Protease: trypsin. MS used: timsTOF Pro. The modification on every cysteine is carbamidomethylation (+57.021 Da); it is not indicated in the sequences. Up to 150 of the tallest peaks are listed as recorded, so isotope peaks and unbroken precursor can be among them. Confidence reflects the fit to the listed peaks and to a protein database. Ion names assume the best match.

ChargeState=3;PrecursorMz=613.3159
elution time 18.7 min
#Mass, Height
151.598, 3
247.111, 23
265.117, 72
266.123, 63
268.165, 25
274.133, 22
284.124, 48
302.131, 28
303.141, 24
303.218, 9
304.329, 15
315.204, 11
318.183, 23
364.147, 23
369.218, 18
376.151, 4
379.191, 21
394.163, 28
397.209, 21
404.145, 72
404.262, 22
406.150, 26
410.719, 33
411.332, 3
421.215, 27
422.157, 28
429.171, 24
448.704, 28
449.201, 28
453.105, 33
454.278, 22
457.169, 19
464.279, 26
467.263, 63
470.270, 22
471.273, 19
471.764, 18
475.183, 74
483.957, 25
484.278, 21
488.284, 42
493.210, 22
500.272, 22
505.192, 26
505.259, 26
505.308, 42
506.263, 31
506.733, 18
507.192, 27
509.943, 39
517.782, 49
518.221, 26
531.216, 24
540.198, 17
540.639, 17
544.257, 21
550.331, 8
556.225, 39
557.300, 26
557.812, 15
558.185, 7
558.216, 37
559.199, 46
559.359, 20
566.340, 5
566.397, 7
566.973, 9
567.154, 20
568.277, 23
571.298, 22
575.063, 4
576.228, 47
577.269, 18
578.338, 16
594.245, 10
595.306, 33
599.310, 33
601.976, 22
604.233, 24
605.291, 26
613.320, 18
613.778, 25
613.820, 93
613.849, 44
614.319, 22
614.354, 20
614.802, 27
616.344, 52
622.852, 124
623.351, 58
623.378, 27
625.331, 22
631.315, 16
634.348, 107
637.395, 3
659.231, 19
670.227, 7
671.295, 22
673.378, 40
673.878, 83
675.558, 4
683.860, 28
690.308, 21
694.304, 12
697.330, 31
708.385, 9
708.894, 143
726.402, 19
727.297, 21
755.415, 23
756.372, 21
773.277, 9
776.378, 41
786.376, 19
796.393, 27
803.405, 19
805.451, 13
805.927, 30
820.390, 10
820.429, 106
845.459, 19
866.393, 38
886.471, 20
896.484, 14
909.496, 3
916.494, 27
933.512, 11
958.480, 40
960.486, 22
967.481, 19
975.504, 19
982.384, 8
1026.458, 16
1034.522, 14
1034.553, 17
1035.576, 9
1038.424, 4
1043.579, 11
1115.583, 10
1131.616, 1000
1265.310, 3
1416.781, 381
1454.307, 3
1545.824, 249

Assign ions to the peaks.
265.12 is a2; 303.22 is y2; 364.15 is internal YEA; 394.16 is a3; 404.15 is b3-18; 404.26 is y3; 410.72 is y6^2; 422.16 is b3; 467.26 is y7^2; 475.18 is b4-18; 488.28 is y4-17; 505.31 is y4; 517.78 is y8^2; 518.22 is internal WETT; 557.30 is y9-18^2; 576.23 is b5-18; 594.25 is b5; 616.34 is y5-18; 622.85 is y10^2; 623.35 is y10^2 M+1; 634.35 is y5; 673.38 is y11^2; 708.89 is y12^2; 786.38 is b7-18; 803.41 is y6-17; 820.43 is y6; 916.49 is y7-17; 933.51 is y7; 1034.55 is y8; 1131.62 is y9; 1416.78 is y12; 1545.82 is y13

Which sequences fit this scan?
EYEATIPTLWETTRK
Assignment confidence: high, 99%
Next best: none

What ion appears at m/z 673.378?
The signal at m/z 673.378 corresponds to y11^2, namely the last 11 residues (TIPTLWETTRK), charge 2+.

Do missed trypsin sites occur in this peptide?
1 in total, after R14.

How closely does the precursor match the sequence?
The calculated value is m/z 613.3159, and the resulting error is 0.0 ppm.

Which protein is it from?
Alpha-1,2 mannosyltransferase KTR1 (KTR1, P27810), residues 230 to 244.